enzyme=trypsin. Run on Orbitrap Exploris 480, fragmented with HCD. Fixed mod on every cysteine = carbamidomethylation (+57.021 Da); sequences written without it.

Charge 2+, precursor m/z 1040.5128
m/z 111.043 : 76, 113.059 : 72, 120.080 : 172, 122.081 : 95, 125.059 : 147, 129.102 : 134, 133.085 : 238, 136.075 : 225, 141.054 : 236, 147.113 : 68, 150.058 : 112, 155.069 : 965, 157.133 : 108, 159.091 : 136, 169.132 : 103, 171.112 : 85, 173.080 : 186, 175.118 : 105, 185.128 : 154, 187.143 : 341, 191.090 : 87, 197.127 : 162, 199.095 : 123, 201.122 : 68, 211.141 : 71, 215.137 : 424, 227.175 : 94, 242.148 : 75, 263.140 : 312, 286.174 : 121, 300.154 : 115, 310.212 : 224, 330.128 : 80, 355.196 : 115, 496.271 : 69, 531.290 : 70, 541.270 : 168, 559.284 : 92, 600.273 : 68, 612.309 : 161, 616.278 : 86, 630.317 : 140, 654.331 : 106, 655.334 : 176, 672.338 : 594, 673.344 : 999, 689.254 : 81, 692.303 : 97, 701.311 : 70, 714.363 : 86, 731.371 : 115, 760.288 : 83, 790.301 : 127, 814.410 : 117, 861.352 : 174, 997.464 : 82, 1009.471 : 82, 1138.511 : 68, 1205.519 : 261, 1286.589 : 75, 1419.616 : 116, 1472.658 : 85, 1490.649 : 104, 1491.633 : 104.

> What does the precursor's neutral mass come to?
2079.011 Da, found by subtracting 1.00728 from the m/z and multiplying the difference by 2.

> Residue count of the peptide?
Length: 19 residues.

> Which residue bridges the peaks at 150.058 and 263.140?
The residue matching the gap of 113.082 is leucine or isoleucine (L/I), residue mass 113.084.

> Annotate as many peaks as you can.
  150.058 y1 +M
  263.140 y2 +L
  185.128 b2 +LA
  286.174 b3 +T
  559.284 b5 +SW
  630.317 b6 +A
  731.371 b7 +T
  1205.519 b11
  1419.616 b13 +VD
  1490.649 b14 +A
  355.196 b4-H2O
  541.270 b5-H2O
  612.309 b6-H2O
  814.410 b8-H2O
  1286.589 b12-H2O
  1472.658 b14-H2O
  157.133 a2
  531.290 a5
  300.154 internal DAL
  330.128 internal DVD
  159.091 Imm-W

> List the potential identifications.
LATSWATTEEDVDALLTLM, firm

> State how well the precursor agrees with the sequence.
The expected m/z is 1040.5114, making the error +1.4 ppm.

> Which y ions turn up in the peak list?
y1 and y2.